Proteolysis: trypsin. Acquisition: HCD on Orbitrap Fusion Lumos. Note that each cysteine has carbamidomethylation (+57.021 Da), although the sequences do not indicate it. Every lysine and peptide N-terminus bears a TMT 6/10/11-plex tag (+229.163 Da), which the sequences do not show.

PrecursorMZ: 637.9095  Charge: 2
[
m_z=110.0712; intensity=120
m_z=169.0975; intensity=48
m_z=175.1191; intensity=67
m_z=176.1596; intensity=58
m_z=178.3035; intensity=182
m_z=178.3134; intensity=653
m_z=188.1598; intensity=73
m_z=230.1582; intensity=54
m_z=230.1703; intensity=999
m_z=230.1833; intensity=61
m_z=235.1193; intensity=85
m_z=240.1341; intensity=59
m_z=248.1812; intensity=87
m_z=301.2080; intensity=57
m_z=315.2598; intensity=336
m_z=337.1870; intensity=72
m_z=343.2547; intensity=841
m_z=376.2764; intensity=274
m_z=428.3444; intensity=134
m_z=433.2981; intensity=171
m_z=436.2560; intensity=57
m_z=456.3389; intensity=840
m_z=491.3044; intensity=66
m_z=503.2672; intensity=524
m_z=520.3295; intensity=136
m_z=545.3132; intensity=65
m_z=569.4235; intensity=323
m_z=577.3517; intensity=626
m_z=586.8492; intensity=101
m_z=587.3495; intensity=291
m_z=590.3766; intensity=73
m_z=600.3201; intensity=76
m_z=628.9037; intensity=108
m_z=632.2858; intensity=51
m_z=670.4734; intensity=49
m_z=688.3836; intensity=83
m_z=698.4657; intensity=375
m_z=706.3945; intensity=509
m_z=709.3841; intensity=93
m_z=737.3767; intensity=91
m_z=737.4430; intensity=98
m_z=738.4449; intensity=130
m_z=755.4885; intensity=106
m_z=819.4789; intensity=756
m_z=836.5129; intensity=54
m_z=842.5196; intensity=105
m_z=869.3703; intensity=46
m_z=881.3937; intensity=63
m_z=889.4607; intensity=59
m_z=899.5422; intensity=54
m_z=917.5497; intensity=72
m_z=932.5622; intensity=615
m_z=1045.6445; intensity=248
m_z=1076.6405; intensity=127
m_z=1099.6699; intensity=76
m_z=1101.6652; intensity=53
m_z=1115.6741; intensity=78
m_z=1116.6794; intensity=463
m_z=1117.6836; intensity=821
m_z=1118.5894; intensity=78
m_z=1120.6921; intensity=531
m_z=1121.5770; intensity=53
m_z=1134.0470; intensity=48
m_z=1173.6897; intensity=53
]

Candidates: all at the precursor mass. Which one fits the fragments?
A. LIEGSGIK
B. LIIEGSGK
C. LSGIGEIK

Choose B, LIIEGSGK. How many b and y ions match? 6 for A, 14 for B and 4 for C.

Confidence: 99%
Ions assigned:
230.1703 tag ion
315.2598 a1
343.2547 b1
376.2764 y1
428.3444 a2
433.2981 y2
456.3389 b2
520.3295 y3
569.4235 b3
577.3517 y4
628.9037 precursor-H2O²⁺
670.4734 a4
688.3836 y5-H2O
698.4657 b4
706.3945 y5
755.4885 b5
819.4789 y6
842.5196 b6
899.5422 b7
932.5622 y7